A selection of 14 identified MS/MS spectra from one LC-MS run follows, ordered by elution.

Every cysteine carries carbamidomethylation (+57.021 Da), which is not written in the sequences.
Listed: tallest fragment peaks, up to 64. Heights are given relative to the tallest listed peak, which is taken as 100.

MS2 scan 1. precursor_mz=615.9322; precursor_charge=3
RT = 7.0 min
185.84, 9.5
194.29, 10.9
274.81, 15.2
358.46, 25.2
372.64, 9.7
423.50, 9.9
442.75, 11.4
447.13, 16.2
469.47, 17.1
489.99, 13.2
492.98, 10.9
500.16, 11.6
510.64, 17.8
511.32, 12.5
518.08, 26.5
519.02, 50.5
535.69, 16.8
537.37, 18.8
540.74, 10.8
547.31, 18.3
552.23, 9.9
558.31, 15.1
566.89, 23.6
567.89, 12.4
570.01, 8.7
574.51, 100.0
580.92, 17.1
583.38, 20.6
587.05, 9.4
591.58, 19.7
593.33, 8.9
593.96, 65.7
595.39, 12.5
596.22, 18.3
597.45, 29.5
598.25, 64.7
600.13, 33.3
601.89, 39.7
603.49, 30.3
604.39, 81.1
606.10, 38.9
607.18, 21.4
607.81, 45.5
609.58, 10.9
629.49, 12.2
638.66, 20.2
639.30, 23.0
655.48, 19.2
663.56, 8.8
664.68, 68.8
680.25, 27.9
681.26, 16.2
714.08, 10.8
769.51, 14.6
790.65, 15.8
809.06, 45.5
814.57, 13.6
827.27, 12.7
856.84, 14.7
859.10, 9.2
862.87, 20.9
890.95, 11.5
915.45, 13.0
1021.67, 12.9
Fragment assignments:
y9^2	519.02
y10^2 +Q	583.38
y11^2 +Y	664.68
b5	518.08
b7 +YQ	809.06
b11^2	598.25
b5-H2O	500.16
b15-H2O^2 or y14-H2O^2	827.27
Proposed peptides:
1) SSSQQYQGSNQNNTM[Oxidation]R | fairly confident, 90%
Matched intensity: 21%
Source protein: Single-stranded DNA-binding protein (C8U37_107135, A0A2T5ILQ9)
Residues: 112-127

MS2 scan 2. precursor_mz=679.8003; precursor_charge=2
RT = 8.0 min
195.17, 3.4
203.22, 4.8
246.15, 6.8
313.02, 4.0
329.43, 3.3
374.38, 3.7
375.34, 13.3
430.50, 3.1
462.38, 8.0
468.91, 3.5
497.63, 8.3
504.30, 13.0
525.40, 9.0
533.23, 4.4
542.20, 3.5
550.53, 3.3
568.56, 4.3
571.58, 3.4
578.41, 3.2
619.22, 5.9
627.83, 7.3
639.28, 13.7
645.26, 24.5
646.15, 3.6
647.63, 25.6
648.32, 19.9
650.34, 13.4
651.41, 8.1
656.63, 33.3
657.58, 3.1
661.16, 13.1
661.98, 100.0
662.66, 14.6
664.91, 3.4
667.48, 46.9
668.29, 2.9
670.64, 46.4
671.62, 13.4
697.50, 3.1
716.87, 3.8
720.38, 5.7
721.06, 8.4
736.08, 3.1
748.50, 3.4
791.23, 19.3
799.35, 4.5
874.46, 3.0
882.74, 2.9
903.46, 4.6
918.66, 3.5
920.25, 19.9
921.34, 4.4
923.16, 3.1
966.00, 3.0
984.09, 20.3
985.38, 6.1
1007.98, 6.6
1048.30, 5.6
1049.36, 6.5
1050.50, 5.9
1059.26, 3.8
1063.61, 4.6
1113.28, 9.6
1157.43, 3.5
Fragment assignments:
y2 +AR	246.15
y3 +E	375.34
y5 +ED	619.22
y6 +T	720.38
y7 +A	791.23
y8 +E	920.25
y9 +K	1048.30
b5	639.28
b8 +TED	984.09
b9 +E	1113.28
precursor-H2O^2	670.64
y8 13C	921.34
Proposed peptides:
1) M[Oxidation]YKEATEDEAR | confident, 99%
Matched intensity: 25%
Source protein: AP2 domain-containing protein (C8U37_11430, A0A2T5IHI1)
Residues: 53-63

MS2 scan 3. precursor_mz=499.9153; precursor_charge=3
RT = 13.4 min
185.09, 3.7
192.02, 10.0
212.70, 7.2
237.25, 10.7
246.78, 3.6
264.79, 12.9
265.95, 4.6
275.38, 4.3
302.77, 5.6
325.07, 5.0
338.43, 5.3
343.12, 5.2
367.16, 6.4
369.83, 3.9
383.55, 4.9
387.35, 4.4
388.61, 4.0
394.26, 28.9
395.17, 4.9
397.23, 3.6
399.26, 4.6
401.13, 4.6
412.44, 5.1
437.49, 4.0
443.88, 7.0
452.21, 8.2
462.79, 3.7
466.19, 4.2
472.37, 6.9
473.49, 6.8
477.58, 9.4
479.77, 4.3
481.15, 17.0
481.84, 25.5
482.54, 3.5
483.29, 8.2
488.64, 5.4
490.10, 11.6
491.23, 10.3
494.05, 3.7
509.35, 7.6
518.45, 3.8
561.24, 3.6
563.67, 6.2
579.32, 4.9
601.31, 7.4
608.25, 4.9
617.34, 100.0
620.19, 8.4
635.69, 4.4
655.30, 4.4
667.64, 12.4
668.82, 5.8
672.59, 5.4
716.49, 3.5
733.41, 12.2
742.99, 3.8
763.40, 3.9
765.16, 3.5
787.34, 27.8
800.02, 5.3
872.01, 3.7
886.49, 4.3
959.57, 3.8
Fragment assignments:
y6	733.41
y10^2	509.35
y12^2 +ES	617.34
b3 +YTE	394.26
b4 +S	481.15
a2	237.25
b3 13C	395.17
Proposed peptides:
1) YTESGAVGM[Oxidation]VPDKK | fairly confident, 90%
Matched intensity: 33%
Source protein: FMN dependent NADH:quinone oxidoreductase (azoR, A0A2T5IME2)
Residues: 127-140

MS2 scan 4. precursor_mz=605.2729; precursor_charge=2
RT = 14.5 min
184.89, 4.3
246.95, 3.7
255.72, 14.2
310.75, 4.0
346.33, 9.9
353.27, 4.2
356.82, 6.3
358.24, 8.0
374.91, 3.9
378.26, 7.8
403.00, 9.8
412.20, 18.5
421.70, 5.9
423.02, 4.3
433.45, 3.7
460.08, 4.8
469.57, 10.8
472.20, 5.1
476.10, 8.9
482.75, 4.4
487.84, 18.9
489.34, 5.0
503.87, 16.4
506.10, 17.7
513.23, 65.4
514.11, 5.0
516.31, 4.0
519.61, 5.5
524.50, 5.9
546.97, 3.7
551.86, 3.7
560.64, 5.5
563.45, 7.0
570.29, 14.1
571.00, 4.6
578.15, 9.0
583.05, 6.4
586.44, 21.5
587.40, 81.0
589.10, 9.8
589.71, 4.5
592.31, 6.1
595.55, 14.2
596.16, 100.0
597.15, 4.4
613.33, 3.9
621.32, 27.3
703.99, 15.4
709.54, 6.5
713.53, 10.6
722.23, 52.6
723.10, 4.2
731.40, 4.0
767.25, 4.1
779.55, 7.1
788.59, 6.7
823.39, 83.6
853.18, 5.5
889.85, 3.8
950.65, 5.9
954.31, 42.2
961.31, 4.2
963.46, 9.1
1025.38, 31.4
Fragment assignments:
y3 +NGR	346.33
y4 +C	506.10
y5 +D	621.32
y6 +T	722.23
y7 +T	823.39
y7^2	412.20
y8 +M	954.31
y9 +A	1025.38
y9^2	513.23
b6	589.10
b9-NH3	961.31
precursor-H2O^2	596.16
y6 13C	723.10
Proposed peptides:
1) AIAMTTDCNGR | confident, 99%
Matched intensity: 51%
Source protein: Phosphoribosylformylglycinamidine synthase subunit PurL (purL, A0A2T5IIH5)
Residues: 459-469

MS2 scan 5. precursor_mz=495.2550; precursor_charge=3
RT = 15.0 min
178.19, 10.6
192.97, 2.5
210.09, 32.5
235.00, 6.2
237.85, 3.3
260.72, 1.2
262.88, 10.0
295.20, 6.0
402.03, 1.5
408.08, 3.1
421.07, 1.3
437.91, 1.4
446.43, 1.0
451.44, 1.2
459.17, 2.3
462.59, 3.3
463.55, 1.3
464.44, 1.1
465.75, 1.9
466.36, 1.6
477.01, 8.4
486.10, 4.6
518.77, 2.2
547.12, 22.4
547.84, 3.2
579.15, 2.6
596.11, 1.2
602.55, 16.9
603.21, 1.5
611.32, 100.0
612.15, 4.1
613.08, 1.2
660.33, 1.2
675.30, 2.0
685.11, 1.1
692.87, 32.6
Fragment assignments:
y9^2	518.77
y11^2 +QG	611.32
y12^2 +Y	692.87
b2 +VY	262.88
y11-H2O^2	602.55
a2	235.00
b5 or y10^2	547.12
Proposed peptides:
1) VYQGVVVSDKM[Oxidation]DK | fairly confident, 90%
Matched intensity: 64%
Source protein: Small ribosomal subunit protein uS17 (rpsQ, A0A2T5IP95)
Residues: 10-22

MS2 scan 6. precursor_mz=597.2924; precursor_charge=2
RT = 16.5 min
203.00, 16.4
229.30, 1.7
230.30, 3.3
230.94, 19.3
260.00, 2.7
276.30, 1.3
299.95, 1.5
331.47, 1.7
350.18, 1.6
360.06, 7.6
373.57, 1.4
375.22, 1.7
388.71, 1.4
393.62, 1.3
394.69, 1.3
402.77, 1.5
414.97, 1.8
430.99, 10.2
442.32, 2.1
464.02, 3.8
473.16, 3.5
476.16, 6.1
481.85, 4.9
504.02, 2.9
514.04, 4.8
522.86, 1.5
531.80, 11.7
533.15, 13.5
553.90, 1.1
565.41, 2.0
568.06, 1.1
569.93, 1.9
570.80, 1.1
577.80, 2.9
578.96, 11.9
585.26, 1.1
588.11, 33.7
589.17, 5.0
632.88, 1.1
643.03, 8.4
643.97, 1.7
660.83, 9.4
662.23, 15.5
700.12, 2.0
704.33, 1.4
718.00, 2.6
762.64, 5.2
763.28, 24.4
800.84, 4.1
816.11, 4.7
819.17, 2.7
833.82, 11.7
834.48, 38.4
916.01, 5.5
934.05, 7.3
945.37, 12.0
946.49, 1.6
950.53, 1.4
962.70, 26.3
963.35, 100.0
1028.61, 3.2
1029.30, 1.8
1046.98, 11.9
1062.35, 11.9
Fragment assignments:
y2 +LK	260.00
y4 +TD	476.16
y5 +G	533.15
y6 +E	662.23
y7 +T	763.28
y8 +A	834.48
y9 +E	963.35
y10 +V	1062.35
y10^2	531.80
b2 +MV	230.94
b3 +E	360.06
b4 +A	430.99
b8	819.17
y9-H2O	945.37
y9-H2O^2	473.16
b5-H2O	514.04
b6-H2O	643.03
b7-H2O	700.12
a2	203.00
a5	504.02
precursor-H2O^2	588.11
b6-H2O 13C	643.97
y9-H2O 13C	946.49
Proposed peptides:
1) MVEATEGTDLK | confident, 99%
Matched intensity: 69%
Source protein: Triosephosphate isomerase (tpiA, A0A2T5IN60)
Residues: 50-60

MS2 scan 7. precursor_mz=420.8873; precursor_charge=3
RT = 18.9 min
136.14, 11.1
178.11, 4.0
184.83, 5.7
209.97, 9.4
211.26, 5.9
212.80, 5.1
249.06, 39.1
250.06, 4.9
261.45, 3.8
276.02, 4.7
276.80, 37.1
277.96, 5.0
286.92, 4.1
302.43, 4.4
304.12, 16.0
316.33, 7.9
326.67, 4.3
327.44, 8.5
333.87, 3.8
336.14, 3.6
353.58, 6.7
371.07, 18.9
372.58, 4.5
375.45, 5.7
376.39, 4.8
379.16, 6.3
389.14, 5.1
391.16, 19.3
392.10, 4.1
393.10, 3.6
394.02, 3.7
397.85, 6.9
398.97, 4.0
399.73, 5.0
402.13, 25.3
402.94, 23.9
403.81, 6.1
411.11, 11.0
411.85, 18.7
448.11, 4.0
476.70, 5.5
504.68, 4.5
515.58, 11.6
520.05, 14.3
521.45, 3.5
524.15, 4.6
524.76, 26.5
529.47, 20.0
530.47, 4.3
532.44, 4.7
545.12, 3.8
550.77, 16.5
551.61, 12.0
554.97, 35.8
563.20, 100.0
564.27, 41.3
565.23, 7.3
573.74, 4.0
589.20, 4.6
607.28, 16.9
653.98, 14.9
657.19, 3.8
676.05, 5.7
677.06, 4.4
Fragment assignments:
y2 +TR	276.02
y3 +D	391.16
y4 +E	520.05
y5 +S	607.28
y5^2	304.12
y10^2	524.76
b6	554.97
b7^2 +V	327.44
b8^2 +S	371.07
y10-H2O^2	515.58
y3 13C	392.10
Proposed peptides:
1) VLAAAEVSEDTR | confident, 99%
Matched intensity: 24%
Source protein: Small ribosomal subunit protein uS13 (rpsM, A0A2T5IP93)
Residues: 33-44

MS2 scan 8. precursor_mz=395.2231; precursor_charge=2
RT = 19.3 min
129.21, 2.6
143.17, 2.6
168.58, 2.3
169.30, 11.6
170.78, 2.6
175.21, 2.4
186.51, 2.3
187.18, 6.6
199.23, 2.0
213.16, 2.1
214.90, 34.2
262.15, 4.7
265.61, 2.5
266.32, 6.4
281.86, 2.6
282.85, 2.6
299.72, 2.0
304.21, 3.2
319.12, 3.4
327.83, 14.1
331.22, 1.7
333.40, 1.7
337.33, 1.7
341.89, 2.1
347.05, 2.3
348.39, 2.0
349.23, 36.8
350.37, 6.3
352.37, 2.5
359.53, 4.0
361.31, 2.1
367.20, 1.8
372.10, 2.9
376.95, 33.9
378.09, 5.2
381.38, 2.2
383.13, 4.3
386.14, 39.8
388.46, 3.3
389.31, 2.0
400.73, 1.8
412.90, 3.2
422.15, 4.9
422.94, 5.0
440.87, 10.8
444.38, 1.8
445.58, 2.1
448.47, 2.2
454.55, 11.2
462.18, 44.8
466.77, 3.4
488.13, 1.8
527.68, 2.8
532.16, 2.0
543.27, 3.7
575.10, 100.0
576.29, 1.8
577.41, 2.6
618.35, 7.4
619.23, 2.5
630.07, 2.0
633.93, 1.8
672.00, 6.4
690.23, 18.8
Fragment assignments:
y3 +SDK	349.23
y4 +I	462.18
y5 +L	575.10
y6 +D	690.23
b2 +VD	214.90
b3 +L	327.83
b4 +I	440.87
precursor-H2O^2	386.14
y3 13C	350.37
y5 13C	576.29
Proposed peptides:
1) VDLISDK | confident, 98%
Matched intensity: 60%
Source protein: Uncharacterized protein DUF2812 (C8U37_10535, A0A2T5IMU6)
Residues: 49-55

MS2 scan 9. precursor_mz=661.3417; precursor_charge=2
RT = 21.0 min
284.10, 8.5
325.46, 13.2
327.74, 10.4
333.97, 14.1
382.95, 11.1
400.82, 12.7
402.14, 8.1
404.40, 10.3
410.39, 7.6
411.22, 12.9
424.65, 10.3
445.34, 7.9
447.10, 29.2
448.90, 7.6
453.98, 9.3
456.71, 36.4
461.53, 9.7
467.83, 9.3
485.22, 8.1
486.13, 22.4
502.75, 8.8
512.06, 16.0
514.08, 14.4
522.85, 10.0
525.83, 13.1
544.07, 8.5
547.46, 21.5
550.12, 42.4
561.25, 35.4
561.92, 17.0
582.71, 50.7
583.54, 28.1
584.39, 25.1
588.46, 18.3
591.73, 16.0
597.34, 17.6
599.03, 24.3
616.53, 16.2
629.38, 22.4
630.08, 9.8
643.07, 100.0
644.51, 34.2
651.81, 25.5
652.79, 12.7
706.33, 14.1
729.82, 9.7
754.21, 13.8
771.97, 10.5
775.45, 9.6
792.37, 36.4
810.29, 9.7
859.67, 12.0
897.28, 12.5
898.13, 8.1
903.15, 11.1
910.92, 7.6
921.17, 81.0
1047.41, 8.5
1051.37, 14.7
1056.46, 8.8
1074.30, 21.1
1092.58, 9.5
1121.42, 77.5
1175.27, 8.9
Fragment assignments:
y5	550.12
y7 +EI	792.37
y8 +E	921.17
y10 +TV	1121.42
y10^2	561.25
b11	1175.27
b3-H2O	284.10
b5-H2O	512.06
b7-H2O	754.21
Proposed peptides:
1) TVTVEEINAAM[Oxidation]K | fairly confident, 90%
Matched intensity: 26%
Source protein: Glyceraldehyde-3-phosphate dehydrogenase (C8U37_105161, A0A2T5IN64)
Residues: 252-263

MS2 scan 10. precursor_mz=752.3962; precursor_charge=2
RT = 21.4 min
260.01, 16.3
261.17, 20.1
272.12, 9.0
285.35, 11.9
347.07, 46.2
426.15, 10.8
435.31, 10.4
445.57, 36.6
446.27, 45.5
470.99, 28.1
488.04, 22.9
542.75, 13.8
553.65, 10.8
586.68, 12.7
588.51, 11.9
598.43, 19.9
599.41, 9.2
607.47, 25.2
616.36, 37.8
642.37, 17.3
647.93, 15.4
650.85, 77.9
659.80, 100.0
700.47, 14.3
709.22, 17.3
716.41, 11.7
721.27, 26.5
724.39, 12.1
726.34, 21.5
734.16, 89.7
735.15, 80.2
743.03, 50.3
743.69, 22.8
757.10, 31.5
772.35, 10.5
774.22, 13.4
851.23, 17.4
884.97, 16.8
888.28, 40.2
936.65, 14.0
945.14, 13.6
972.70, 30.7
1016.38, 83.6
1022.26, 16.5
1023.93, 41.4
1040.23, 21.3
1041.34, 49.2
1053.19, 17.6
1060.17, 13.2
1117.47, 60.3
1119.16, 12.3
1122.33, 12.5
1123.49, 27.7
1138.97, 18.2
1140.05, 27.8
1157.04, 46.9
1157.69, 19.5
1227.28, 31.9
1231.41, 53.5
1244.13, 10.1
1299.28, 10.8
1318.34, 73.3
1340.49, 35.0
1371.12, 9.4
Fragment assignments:
y2 +LK	260.01
y3 +S	347.07
y4 +V	446.27
y7 +NTI	774.22
y8 +N	888.28
y9 +Q	1016.38
y10 +T	1117.47
y11 +N	1231.41
y12 +S	1318.34
y12^2	659.80
b5	488.04
b9	945.14
b5-NH3	470.99
b10-H2O	1040.23
y11^2 or b6	616.36
precursor-H2O^2	743.03
Proposed peptides:
1) NASNTQNNTIVSLK | confident, 99%
Matched intensity: 38%
Source protein: Uncharacterized protein (C8U37_10633, A0A2T5IM53)
Residues: 3-16

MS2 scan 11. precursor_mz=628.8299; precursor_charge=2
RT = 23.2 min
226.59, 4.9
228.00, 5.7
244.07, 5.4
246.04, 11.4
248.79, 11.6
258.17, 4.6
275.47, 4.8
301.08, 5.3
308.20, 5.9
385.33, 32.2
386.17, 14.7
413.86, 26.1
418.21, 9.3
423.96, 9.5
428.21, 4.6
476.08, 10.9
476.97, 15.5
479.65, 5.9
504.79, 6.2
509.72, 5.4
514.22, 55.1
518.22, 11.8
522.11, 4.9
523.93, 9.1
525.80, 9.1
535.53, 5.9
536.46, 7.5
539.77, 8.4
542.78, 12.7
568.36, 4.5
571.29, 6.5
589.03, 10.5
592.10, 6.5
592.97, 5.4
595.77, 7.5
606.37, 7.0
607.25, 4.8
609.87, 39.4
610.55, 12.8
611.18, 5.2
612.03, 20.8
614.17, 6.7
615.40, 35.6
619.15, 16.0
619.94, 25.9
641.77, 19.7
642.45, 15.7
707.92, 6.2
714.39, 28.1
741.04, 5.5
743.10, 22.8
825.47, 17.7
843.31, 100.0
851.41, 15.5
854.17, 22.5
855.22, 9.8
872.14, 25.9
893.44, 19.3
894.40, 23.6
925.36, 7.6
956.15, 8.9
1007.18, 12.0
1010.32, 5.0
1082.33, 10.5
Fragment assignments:
y3 +PIR	385.33
y4 +E	514.22
y5 +T	615.40
y5^2	308.20
y6 +V	714.39
y7 +E	843.31
b3 +GEN	301.08
b7	743.10
b8 +E	872.14
b10 +PI	1082.33
b8-H2O	854.17
a6	614.17
precursor-H2O^2	619.94
b8-H2O 13C	855.22
Proposed peptides:
1) GENIEVTEPIR | confident, 99%
Matched intensity: 42%
Source protein: Ribosome hibernation promoting factor (hpf, A0A2T5IMJ6)
Residues: 8-18

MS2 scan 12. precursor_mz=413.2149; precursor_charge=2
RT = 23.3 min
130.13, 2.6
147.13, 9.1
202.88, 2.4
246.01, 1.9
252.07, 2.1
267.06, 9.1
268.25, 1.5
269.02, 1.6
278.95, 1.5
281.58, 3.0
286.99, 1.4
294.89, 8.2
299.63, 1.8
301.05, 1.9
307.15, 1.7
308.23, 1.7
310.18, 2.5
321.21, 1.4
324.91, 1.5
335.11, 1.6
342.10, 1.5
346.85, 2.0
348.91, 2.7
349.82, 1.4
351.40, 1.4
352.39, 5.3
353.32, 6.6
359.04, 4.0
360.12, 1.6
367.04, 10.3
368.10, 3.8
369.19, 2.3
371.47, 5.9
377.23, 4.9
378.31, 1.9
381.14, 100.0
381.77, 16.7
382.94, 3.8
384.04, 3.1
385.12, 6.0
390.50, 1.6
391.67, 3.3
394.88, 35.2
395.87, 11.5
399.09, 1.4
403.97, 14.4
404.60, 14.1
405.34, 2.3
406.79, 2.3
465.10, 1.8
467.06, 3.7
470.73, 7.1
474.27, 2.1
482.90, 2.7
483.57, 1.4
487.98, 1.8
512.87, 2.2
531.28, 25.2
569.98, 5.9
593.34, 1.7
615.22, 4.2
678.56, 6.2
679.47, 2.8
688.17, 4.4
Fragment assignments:
y1 +K	147.13
y4 +DIV	474.27
y5 +G	531.28
b2 +M[Oxidation]F	294.89
b4 +GD	467.06
y1-NH3	130.13
a2	267.06
precursor-H2O^2	403.97
Proposed peptides:
1) M[Oxidation]FGDIVK | confident, 99%
Matched intensity: 18%
Source protein: Pyruvate carboxylase (C8U37_10548, A0A2T5IMW3)
Residues: 863-869

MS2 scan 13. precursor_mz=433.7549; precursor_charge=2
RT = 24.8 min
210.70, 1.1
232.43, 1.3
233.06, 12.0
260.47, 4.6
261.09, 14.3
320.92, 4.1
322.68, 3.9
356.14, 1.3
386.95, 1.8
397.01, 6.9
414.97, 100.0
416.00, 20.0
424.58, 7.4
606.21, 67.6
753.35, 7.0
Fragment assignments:
y6	606.21
y7 +F	753.35
b2 +LF	261.09
a2	233.06
precursor-H2O^2	424.58
Proposed peptides:
1) LFGSITTK | fairly confident, 90%
Matched intensity: 43%
Source protein: Large ribosomal subunit protein bL9 (rplI, A0A2T5III4)
Residues: 90-97

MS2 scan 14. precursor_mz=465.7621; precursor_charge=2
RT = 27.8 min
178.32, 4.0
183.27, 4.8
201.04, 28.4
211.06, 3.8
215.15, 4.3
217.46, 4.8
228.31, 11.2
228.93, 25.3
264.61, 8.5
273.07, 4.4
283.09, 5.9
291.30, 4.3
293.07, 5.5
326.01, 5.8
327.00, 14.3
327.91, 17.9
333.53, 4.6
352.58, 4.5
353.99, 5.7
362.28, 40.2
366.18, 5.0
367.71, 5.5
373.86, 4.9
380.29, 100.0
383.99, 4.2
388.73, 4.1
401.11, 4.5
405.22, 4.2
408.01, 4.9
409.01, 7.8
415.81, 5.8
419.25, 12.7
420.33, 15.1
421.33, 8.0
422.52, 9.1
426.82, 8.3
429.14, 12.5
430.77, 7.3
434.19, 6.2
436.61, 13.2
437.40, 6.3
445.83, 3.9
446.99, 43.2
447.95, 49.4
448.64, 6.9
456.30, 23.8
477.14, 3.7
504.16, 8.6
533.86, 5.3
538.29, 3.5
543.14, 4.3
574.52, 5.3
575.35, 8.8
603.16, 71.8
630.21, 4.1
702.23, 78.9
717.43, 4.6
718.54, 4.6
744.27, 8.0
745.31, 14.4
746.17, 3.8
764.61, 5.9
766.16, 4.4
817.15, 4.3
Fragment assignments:
y4	504.16
y5 +V	603.16
y6 +V	702.23
b2 +DL	228.93
b3 +V	327.91
b4-H2O	409.01
b7-H2O	766.16
a2	201.04
Proposed peptides:
1) DLVVDEIK | fairly confident, 90%
Matched intensity: 29%
Source protein: CRISPR-associated endonuclease Cas9 (cas9, A0A2T5IHJ9)
Residues: 197-204

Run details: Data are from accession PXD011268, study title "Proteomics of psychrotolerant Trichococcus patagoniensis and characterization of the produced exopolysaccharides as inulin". Organism(s): Trichococcus patagoniensis. Sample details: strain: DSM 18806T; material: cells; treatment: growth at 30 °C; extract: French press lysate, in-gel tryptic digest; fraction: gel slice d. The proteins were cleaved with trypsin. Which instrument and fragmentation? LTQ Orbitrap and CID. Expect fragment mass errors of up to 0.5 m/z.